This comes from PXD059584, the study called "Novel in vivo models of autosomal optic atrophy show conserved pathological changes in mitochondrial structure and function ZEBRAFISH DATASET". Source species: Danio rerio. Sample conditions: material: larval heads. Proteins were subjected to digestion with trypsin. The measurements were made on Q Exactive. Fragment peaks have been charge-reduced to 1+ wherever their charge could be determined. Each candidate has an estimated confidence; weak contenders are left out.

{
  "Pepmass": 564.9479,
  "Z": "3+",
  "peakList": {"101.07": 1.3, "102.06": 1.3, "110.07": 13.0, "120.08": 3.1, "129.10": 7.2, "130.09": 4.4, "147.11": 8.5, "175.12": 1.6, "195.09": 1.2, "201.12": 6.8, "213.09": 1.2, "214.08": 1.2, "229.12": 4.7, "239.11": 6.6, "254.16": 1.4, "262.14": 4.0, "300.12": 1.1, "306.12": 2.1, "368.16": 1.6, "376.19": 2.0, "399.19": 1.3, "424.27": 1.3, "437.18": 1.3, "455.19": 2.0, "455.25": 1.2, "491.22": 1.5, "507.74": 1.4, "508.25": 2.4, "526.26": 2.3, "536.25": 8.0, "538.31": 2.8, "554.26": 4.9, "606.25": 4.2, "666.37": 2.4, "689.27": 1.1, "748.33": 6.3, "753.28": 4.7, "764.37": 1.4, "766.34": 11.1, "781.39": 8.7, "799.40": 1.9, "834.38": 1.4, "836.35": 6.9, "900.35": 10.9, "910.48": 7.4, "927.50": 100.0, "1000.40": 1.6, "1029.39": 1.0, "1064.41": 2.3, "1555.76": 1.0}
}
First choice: HTESVPDPRAVNQDK
Certainty: 99%
Theoretical neutral mass: 1691.8227 Da | Share of listed intensity explained: 73% | Cleavages seen: 8 of 14 | Source protein: Calcium-transporting ATPase (atp2a1, Q642Z0)
Explained peaks:
m/z 927.50: y8
m/z 110.07: immonium H
m/z 766.34: b7
m/z 147.11: y1
m/z 536.25: b5-H2O
m/z 910.48: y8-NH3
m/z 129.10: y1-H2O
m/z 239.11: b2
m/z 748.33: b7-H2O
m/z 554.26: b5
m/z 130.09: y1-NH3
m/z 262.14: y2
m/z 538.31: internal-PRAVN
m/z 666.37: internal-PRAVNQ
m/z 526.26: a5
m/z 455.19: b4
m/z 368.16: b3
m/z 254.16: internal-PR
m/z 101.07: immonium Q
m/z 399.19: internal-SVPD
m/z 437.18: b4-H2O
m/z 424.27: internal-PRAV
m/z 102.06: immonium E
m/z 455.25: y8-H2O^2+
m/z 213.09: internal-PD
m/z 1555.76: y14